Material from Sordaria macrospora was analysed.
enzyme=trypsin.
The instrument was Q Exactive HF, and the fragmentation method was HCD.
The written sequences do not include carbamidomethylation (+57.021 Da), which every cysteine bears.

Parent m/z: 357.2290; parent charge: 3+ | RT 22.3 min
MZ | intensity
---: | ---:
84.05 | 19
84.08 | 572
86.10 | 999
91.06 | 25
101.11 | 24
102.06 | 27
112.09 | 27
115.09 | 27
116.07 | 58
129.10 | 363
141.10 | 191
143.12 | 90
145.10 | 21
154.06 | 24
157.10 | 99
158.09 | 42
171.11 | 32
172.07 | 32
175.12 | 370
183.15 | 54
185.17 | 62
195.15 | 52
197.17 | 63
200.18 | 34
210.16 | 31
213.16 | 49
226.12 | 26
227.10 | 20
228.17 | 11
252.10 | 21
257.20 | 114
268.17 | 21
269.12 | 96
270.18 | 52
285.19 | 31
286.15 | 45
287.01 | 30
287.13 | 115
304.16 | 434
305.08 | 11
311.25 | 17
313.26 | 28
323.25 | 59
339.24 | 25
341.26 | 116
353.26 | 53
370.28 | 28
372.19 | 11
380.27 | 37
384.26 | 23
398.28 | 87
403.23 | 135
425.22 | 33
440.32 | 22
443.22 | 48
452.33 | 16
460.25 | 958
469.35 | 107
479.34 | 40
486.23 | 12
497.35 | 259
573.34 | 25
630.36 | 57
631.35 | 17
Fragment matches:
175.12 y1+
304.16 y2+
403.23 y3+
460.25 y4+
573.34 y5+
630.36 y6+
228.17 b2+
341.26 b3+
440.32 b4+
497.35 b5+
158.09 y1-NH3+
286.15 y2-H2O+
287.13 y2-NH3+
443.22 y4-NH3+
210.16 b2-H2O+
323.25 b3-H2O+
479.34 b5-H2O+
101.11 a1+
200.18 a2+
313.26 a3+
469.35 a5+
129.10 VG-CO internal
143.12 GL-CO internal
157.10 VG internal
171.11 GL internal
185.17 VL-CO internal
213.16 VL internal
270.18 LVG internal
84.05 imm. E-H2O
84.08 imm. K-NH3
86.10 imm. L/I
102.06 imm. E
112.09 imm. R-NH3
Top hit: KVLVGLGVER
Probability correct: 0.99
Mods: none | Monoisotopic mass: 1068.6655 Da | Mass error: -0.3 ppm | Explained intensity: 81% | From protein: nitric oxide dioxygenase (SMACR_05696, A0A8S8ZP45) | Species: Sordaria macrospora | Measured neutral mass: 1068.665 Da | Stretches of unproven order: K1-V2